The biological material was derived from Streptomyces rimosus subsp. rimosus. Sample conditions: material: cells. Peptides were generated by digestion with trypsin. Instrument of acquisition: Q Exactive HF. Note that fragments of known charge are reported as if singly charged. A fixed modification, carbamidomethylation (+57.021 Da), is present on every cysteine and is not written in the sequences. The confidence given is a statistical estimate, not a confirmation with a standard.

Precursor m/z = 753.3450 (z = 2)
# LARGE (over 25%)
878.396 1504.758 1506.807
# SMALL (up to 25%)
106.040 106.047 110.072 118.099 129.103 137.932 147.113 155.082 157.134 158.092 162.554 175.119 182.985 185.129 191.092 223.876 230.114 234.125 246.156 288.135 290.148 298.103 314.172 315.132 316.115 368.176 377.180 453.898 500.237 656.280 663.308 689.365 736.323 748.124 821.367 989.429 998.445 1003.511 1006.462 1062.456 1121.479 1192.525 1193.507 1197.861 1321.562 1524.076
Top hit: ALEADQGGTTNASDR
Reliability: confident, 99%
Mods: none; Formula: C58H96N20O27; Mass error: +0.0 ppm; Taxon: Streptomyces rimosus; Observed mass: 1504.675 Da; Order taken from the database: A1-L2, G8-T9, T10-A12
Assignments: 157.134 is a2 | 158.092 is y1-17 | 175.119 is y1 | 185.129 is b2 | 290.148 is y2 | 298.103 is int(EAD-18) | 314.172 is b3 | 315.132 is int(ADQ) | 316.115 is int(EAD) | 377.180 is y3 | 500.237 is b5 | 663.308 is y6 | 821.367 is y8 | 878.396 is y9 | 989.429 is y10-17 | 1006.462 is y10 | 1121.479 is y11 | 1192.525 is y12 | 1321.562 is y13